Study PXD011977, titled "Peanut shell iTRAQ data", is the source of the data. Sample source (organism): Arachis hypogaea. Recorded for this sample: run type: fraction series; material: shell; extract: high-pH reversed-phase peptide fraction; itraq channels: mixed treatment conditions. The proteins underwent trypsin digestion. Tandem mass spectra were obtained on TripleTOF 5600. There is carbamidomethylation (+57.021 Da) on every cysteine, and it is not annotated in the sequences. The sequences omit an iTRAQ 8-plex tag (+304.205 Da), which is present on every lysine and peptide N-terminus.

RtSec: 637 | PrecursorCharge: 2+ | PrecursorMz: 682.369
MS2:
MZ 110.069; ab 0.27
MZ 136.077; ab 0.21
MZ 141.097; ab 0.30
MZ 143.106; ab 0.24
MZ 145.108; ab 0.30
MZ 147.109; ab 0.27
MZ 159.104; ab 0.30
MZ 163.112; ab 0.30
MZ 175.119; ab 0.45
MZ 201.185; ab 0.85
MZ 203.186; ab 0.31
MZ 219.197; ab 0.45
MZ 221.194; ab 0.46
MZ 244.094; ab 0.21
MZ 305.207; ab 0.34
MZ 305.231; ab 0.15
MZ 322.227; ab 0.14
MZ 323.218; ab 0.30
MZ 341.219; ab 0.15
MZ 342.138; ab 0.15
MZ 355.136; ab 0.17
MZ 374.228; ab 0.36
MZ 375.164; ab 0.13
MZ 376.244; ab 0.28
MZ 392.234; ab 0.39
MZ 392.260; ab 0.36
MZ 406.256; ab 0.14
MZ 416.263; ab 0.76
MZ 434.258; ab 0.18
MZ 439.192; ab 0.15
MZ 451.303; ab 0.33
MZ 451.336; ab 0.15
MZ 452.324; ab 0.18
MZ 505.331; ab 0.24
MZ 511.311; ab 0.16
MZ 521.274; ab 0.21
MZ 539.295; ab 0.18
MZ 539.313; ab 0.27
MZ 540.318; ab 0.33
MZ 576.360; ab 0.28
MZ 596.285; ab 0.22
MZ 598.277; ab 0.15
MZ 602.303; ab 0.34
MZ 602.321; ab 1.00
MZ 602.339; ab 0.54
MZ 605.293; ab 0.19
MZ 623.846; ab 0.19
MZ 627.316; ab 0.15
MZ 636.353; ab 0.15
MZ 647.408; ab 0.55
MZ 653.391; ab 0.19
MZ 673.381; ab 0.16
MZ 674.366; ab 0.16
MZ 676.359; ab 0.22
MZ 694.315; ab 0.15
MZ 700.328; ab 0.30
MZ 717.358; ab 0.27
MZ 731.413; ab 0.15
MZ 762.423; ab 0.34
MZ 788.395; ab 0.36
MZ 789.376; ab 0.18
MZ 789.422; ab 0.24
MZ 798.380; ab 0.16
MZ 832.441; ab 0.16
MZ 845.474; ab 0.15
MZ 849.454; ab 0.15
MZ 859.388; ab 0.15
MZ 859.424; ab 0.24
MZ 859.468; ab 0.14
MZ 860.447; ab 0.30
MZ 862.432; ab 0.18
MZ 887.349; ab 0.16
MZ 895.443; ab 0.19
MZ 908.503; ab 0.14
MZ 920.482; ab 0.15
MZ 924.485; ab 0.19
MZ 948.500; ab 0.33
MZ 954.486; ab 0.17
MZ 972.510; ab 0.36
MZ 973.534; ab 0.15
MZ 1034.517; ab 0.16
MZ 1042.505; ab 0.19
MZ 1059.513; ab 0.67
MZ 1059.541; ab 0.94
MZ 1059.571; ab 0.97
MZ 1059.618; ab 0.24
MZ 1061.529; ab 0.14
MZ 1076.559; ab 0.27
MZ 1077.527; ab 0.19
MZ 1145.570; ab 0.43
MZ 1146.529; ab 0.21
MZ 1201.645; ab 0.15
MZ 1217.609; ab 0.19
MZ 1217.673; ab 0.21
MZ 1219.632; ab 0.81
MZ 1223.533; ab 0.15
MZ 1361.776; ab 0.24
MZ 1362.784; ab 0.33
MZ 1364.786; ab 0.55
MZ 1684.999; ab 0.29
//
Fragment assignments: y(1) +R (175.119) | y(4) +AGI (416.263) | y(6) +GE (602.321) | y(7) +D (717.358) | y(8) +A (788.395) | y(9) +A (859.424) | y(10) +L (972.510) | b(2) +SL (505.331) | b(3) +A (576.360) | b(4) +A (647.408) | b(5) +D (762.423) | b(7) +GE (948.500) | b(9) +AG (1076.559) | y(7)-NH3 (700.328) | y(10)-H2O (954.486) | precursor-H2O^2 (673.381) | int ADG (244.094)
Proposed peptide: SLAADGEAGIR (99%)
Modified residues: only the fixed ones | Molecular formula: C50[13C]7H98N17[15N]O20 | Theoretical neutral mass: 1362.7410 Da | Bonds covered: 8 of 10 | Specificity: one end was not made by the enzyme